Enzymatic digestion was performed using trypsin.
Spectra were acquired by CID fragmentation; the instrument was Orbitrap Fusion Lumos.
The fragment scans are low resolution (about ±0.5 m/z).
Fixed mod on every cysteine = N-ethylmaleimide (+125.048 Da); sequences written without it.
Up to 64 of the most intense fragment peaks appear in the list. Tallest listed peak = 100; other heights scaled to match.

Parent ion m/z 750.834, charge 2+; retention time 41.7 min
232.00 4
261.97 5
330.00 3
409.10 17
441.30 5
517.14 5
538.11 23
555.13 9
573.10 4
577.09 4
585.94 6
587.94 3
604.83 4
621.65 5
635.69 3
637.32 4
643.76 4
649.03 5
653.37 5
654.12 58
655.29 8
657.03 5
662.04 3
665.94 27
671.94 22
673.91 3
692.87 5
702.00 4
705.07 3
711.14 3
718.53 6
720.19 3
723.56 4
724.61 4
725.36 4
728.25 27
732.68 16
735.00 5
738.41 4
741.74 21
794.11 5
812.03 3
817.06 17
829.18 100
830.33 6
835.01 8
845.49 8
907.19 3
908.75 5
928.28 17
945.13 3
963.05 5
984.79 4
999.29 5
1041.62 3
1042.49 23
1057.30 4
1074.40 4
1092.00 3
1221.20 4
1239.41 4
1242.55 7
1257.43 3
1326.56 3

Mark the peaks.
261.97 y2 | 409.10 y3 | 538.11 y4 | 665.94 y5 | 829.18 y6 | 928.28 y7 | 1042.49 y8 | 1242.55 y10 | 621.65 y10++ | 330.00 b3 | 573.10 b5 | 671.94 b6 | 835.01 b7 | 1239.41 b10 | 1326.56 b11 | 649.03 y5-NH3 | 555.13 b5-H2O | 654.12 b6-H2O | 817.06 b7-H2O | 945.13 b8-H2O | 1074.40 b9-H2O | 1221.20 b10-H2O | 741.74 p-H2O++ | 655.29 b6-H2O isotope | 830.33 y6 isotope

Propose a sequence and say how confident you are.
EEAENVYQEFSR
ID confidence: 99%

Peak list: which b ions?
b3, b5, b6, b7, b10 and b11.

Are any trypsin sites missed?
No site was missed.